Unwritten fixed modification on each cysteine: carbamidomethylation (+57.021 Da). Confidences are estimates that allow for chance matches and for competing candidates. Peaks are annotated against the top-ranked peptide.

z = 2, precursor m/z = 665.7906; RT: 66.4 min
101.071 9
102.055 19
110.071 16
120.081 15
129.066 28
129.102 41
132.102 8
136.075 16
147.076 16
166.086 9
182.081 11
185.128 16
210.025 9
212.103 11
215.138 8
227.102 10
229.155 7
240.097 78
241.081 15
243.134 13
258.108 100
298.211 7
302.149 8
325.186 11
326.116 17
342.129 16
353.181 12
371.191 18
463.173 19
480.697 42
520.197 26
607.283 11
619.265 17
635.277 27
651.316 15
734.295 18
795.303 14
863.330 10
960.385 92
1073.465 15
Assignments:
* 101.071 = imm Q
* 102.055 = a1
* 110.071 = imm H
* 120.081 = imm F
* 166.086 = y1
* 227.102 = int PE
* 240.097 = b2-H2O
* 241.081 = b2-NH3
* 258.108 = b2
* 326.116 = y2
* 342.129 = int PED
* 353.181 = b3-H2O
* 371.191 = b3
* 463.173 = y3
* 480.697 = y8++
* 520.197 = y4
* 619.265 = y5
* 635.277 = int PEDVGH
* 734.295 = y6
* 863.330 = y7
* 960.385 = y8
* 1073.465 = y9
Possible peptides:
1. EQLPEDVGHCF	0.99
Modifications: only the fixed ones
Calculated monoisotopic mass: 1329.5660 Da
Precursor error: +0.5 ppm
Backbone bonds with an ion: 9 of 10
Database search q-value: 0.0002

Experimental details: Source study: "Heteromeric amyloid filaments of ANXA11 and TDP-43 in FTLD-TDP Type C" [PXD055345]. Material from Homo sapiens was analysed. Experimental condition: material: prefrontal cortex, sarkosyl-insoluble filament extract; clinical group: FTLD-TDP type C; extract: sarkosyl-insoluble, chymotrypsin digest; fraction: 1. Protein digestion was performed with chymotrypsin. Mass spectrometer Q Exactive Plus, fragmentation HCD.